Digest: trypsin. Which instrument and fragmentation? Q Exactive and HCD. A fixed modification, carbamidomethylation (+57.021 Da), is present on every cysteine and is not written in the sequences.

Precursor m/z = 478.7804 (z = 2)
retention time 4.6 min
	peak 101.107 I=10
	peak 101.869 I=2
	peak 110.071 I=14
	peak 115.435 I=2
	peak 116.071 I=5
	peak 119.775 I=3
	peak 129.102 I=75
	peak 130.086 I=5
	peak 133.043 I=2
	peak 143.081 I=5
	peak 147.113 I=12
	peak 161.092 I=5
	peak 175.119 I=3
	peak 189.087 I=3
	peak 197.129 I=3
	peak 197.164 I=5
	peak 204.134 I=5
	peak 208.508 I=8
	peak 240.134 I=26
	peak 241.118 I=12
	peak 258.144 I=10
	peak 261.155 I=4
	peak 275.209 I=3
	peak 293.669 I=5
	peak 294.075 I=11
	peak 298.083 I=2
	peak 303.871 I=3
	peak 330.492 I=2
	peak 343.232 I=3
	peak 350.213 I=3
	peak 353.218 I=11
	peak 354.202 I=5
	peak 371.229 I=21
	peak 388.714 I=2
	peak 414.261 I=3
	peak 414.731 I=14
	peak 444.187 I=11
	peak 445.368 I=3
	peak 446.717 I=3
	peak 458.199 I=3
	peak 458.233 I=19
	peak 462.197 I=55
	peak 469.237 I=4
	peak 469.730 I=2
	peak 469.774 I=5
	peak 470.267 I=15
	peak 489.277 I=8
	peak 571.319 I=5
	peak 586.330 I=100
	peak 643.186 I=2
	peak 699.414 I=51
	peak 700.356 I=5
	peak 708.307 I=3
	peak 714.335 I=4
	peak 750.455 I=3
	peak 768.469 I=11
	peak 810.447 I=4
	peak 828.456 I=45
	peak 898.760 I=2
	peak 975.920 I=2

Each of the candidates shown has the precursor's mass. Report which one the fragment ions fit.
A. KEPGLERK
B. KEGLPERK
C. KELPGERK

C = KELPGERK. Looking at matched b and y ions, we get 7 for A, 7 for B and 11 for C.

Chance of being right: 0.99
Explained peaks:
* 101.107 = a1
* 129.102 = y1-18
* 130.086 = y1-17
* 147.113 = y1
* 240.134 = b2-18
* 241.118 = b2-17
* 258.144 = b2
* 293.669 = y5^2+
* 343.232 = a3
* 350.213 = y6^2+
* 353.218 = b3-18
* 354.202 = b3-17
* 371.229 = b3
* 414.731 = y7^2+
* 469.774 = parent-18^2+
* 470.267 = parent-17^2+
* 489.277 = y4
* 586.330 = y5
* 699.414 = y6
* 810.447 = b7
* 828.456 = y7